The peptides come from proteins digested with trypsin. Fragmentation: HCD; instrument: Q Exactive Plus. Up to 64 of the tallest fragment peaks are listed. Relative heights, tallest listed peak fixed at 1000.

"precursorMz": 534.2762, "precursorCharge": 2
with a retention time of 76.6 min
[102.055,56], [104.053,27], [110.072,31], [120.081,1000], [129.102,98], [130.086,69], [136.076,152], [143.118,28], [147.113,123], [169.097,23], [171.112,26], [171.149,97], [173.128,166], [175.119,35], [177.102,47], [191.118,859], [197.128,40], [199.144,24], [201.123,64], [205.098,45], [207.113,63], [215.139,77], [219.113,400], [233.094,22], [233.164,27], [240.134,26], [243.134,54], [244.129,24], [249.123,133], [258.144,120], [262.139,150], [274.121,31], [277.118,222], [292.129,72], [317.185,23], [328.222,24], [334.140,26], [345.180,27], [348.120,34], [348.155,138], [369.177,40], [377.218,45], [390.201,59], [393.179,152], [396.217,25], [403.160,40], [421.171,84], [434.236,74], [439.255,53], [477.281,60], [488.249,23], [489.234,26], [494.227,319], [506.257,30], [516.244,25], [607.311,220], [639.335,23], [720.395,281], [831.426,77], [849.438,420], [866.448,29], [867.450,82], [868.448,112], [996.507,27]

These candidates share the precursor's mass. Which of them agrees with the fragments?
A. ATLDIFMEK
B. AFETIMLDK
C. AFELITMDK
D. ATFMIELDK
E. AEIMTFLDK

AFELITMDK, listed as C. Number of matched b and y ions: 2 for A, 8 for B, 10 for C, 3 for D and 5 for E.

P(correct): 99%
Annotation: 147.113 -> y1, 262.139 -> y2, 393.179 -> y3, 494.227 -> y4, 607.311 -> y5, 720.395 -> y6, 849.438 -> y7, 996.507 -> y8, 219.113 -> b2, 348.155 -> b3, 129.102 -> y1-H2O, 130.086 -> y1-NH3, 244.129 -> y2-H2O, 831.426 -> y7-H2O, 191.118 -> a2, 197.128 -> IT-H2O internal, 205.098 -> TM-CO internal, 215.139 -> IT internal, 233.094 -> TM internal, 243.134 -> EL internal, 249.123 -> FE-CO internal, 277.118 -> FE internal, 328.222 -> LIT internal, 348.120 -> TMD internal, 390.201 -> FEL internal, 102.055 -> E immonium, 104.053 -> M immonium, 120.081 -> F immonium